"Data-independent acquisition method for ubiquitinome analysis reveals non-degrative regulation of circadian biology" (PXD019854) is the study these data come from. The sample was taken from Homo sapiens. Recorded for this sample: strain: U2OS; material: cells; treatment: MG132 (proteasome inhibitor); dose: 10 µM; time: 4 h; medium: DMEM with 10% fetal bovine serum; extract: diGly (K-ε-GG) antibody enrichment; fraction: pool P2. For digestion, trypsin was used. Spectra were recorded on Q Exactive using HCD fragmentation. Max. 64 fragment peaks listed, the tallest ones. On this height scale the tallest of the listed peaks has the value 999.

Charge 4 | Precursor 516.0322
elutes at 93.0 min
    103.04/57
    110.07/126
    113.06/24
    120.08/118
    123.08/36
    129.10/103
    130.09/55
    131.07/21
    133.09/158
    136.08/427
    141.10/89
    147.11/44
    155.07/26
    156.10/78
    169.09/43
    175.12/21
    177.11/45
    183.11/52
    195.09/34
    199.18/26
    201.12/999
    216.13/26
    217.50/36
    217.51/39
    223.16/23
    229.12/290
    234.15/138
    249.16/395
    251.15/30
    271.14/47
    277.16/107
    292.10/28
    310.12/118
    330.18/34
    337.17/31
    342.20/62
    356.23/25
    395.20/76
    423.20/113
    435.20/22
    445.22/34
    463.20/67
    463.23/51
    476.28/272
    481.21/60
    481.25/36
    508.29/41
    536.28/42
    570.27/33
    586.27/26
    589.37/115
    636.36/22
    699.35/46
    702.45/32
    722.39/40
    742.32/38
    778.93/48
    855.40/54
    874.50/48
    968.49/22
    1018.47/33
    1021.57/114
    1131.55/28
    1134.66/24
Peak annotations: 147.11 (y1 +K) | 234.15 (y2 +S) | 476.28 (y3 +K[GG]) | 589.37 (y4 +L) | 702.45 (y5 +I) | 874.50 (y7 +GD) | 1021.57 (y8 +F) | 1134.66 (y9 +I) | 636.36 (y10 2+ +H) | 722.39 (y12 2+ +GD) | 778.93 (y13 2+ +I) | 229.12 (b2 +DI) | 342.20 (b3 +L) | 129.10 (y1-H2O) | 130.09 (y1-NH3) | 216.13 (y2-H2O) | 201.12 (a2) | 223.16 (internal HI-CO) | 249.16 (internal LY-CO) | 251.15 (internal HI) | 277.16 (internal LY) | 310.12 (internal GDH) | 330.18 (internal K[GG]S) | 356.23 (internal LK[GG]) | 423.20 (internal IGDH) | 110.07 (immonium H) | 120.08 (immonium F) | 136.08 (immonium Y)
Top hit: DILYIGDHIFGDILK[GG]SK (99%)
Chemical formula: C95H149N23O28; Calculated monoisotopic mass: 2060.0942 Da; Explained intensity: 71%; Precursor neutral mass: 2060.100 Da